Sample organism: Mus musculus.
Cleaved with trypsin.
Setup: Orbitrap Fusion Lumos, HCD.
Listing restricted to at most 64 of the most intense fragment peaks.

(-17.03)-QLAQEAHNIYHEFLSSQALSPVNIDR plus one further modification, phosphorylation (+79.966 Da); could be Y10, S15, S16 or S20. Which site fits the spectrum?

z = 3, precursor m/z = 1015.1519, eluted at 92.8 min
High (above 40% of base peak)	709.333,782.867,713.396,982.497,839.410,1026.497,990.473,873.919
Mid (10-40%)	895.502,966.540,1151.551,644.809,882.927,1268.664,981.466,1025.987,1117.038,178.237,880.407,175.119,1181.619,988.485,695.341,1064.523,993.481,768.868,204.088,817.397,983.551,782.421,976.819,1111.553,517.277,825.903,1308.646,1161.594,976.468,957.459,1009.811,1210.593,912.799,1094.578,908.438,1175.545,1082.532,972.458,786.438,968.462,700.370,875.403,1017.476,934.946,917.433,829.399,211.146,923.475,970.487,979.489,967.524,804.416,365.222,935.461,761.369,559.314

When tested against y7 at 880.407, b17^2 at 990.473 and b18^2 at 1025.987, the placement at S20 holds and the placement at S16 does not. With the modification on S20 there is a fit to b15^2 at 882.927, b17^2 at 990.473 and b18^2 at 1025.987; with it on S15 there is not. The signal assigned to b12^2 at 709.333, b13^2 at 782.867 and b14^2 at 839.410 is compatible with S20 and not with Y10. The modification is placed on S20, which gives (-17.03)-QLAQEAHNIYHEFLSSQALS(+79.97)PVNIDR.

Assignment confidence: very high
Peak annotations:
175.119  y1
517.277  y4
644.809  b11^2
709.333  b12^2
713.396  y6
761.369  b7
782.421  y7-H3PO4
782.867  b13^2
839.410  b14^2
873.919  b15-H2O^2
875.403  b8
880.407  y7
882.927  b15^2
895.502  y8-H3PO4
917.433  b16-H2O^2
966.540  y9-H3PO4
970.487  b9-H2O
976.468  y8-NH3
979.489  y17-H3PO4^2
981.466  b17-H2O^2
982.497  p-H3PO4^3
988.485  b9
990.473  b17^2
993.481  y8
1017.476  b18-NH3^2
1025.987  b18^2
1026.497  b18^2 iso1
1064.523  y9
1082.532  b19^2
1117.038  b20-H3PO4^2
1151.551  b10
1161.594  y20-H3PO4^2
1175.545  y10-NH3
1181.619  y11-H3PO4
1210.593  y20^2
1268.664  y12-H3PO4